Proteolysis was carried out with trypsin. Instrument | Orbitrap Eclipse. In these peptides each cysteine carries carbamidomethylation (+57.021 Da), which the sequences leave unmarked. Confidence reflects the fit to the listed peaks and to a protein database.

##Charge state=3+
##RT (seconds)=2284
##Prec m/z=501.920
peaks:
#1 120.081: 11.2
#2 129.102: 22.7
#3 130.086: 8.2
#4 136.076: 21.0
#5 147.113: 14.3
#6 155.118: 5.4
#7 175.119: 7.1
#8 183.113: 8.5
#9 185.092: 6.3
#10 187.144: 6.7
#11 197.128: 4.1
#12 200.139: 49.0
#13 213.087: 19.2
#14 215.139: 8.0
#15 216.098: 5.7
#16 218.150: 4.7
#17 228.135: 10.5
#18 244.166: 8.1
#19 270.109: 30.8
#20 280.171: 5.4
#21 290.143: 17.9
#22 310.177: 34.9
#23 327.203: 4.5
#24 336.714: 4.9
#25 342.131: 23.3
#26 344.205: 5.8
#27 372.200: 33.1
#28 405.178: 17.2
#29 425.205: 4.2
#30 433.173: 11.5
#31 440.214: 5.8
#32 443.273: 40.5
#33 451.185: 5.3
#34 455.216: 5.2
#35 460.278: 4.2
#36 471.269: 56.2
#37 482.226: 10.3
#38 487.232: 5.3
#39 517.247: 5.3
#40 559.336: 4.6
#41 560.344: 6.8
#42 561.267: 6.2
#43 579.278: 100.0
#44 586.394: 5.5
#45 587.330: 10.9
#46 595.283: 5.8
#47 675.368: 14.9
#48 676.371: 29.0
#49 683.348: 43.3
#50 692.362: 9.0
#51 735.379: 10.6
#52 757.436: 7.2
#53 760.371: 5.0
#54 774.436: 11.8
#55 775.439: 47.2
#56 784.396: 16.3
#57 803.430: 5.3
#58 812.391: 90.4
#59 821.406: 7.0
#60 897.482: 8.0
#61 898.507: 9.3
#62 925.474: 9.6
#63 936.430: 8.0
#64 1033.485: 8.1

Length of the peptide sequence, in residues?
The peptide is 13 residues long.

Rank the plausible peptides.
RSQVPDELPGDYK, probability 0.99

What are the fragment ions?
129.102	y1-H2O
130.086	y1-NH3
136.076	imm(Y)
147.113	y1
185.092	int. PD-CO
197.128	int. VP
213.087	int. PD
216.098	int. SQ
270.109	int. PGD
290.143	y5 2+
310.177	y2
342.131	int. PDE
344.205	a3
372.200	b3
425.205	y3
433.173	int. PGDY
440.214	int. QVPD
443.273	a4
455.216	int. PDEL
471.269	b4
482.226	y4
517.247	y9 2+
561.267	y5-H2O
579.278	y5
683.348	b6
692.362	y6
784.396	a7
812.391	b7
821.406	y7
897.482	a8
925.474	b8
936.430	y8
1033.485	y9
Another precursor seems to contribute: NLVDAATVAK, 2+, precursor 501.29. Ions: y2 218.150, b2 228.135, b3 327.203, y6 560.344, y7 675.368, y8 774.436